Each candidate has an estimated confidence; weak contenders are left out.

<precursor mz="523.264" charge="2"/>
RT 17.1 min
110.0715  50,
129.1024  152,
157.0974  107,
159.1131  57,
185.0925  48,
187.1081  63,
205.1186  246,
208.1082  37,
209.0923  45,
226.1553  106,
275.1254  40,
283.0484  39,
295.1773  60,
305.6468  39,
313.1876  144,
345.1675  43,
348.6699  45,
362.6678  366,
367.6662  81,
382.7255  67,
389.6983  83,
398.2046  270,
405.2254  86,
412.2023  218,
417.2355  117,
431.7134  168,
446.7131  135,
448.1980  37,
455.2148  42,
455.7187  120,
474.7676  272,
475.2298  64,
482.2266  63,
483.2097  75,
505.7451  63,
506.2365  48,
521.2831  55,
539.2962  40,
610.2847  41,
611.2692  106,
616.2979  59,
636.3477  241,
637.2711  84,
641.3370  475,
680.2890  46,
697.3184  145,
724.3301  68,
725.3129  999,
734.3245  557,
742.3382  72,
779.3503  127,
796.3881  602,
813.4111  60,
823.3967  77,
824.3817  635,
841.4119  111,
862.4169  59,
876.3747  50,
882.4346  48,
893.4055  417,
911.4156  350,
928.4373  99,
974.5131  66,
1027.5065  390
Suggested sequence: QPHHQNVSV (prob. 90%)
Modifications: none
Monoisotopic mass: 1044.5101 Da
Matched intensity: 41%
Bond coverage: 3 of 8
Neutral mass: 1044.513 Da
Ion assignments: 725.3129 [b6-NH3], 824.3817 [b7-NH3], 362.6678 [b6-H2O^2], 911.4156 [b8-NH3], 205.1186 [y2], 412.2023 [b7-H2O^2], 455.7187 [b8-H2O^2], 841.4119 [b7], 611.2692 [b5-NH3], 928.4373 [b8], 823.3967 [b7-H2O], 483.2097 [b4-NH3], 742.3382 [b6], 724.3301 [b6-H2O], 482.2266 [b4-H2O], 187.1081 [y2-H2O], 813.4111 [a7], 110.0715 [imm(H)], 209.0923 [b2-NH3], 345.1675 [b3-H2O], 610.2847 [b5-H2O], 275.1254 [internal HH], 305.6468 [b5-H2O^2], 208.1082 [b2-H2O]

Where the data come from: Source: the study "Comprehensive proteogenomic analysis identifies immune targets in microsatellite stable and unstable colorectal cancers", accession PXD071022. Sample from Homo sapiens. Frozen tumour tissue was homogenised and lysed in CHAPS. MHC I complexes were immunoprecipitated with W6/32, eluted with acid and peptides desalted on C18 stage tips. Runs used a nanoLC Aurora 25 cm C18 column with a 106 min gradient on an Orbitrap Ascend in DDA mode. Conditions of this sample: material: primary tumor tissue (large intestine); clinical group: mucinous adenocarcinoma; extract: HLA class I peptides (W6/32 immunoprecipitation). The peptides under study were measured in the absence of a protease digestion step. For these measurements the instrument was Orbitrap Ascend.